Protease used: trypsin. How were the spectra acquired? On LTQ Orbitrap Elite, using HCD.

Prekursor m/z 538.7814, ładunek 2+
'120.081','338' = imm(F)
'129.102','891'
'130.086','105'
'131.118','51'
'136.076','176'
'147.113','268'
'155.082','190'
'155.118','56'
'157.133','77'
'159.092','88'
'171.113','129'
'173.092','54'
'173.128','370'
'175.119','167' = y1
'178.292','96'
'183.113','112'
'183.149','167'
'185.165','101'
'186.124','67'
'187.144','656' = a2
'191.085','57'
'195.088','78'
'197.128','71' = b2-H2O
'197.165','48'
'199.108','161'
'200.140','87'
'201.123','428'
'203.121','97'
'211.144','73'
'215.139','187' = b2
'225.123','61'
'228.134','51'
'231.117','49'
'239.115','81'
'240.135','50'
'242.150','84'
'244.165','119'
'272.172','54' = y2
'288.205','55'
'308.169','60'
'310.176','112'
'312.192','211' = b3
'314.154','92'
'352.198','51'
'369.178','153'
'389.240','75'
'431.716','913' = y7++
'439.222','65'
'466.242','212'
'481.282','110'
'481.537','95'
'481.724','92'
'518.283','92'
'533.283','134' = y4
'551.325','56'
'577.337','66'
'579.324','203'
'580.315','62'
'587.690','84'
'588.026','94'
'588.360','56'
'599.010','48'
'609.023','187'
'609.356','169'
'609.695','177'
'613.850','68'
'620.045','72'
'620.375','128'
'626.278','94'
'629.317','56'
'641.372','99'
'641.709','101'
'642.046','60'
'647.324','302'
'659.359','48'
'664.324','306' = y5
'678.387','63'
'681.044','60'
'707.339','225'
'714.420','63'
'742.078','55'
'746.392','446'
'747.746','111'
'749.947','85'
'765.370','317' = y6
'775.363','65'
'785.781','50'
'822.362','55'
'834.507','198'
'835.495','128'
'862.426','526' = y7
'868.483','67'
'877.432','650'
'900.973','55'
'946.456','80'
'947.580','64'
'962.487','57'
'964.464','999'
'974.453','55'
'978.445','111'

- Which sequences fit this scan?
  TIPTMFNPR, probability 99%
Another precursor seems to contribute: ISMVEELEK (2+), giving 147.113: y1; 201.123: b2; 389.240: y3; 518.283: y4; 647.324: y5; 746.392: y6; 877.432: y7; 964.464: y8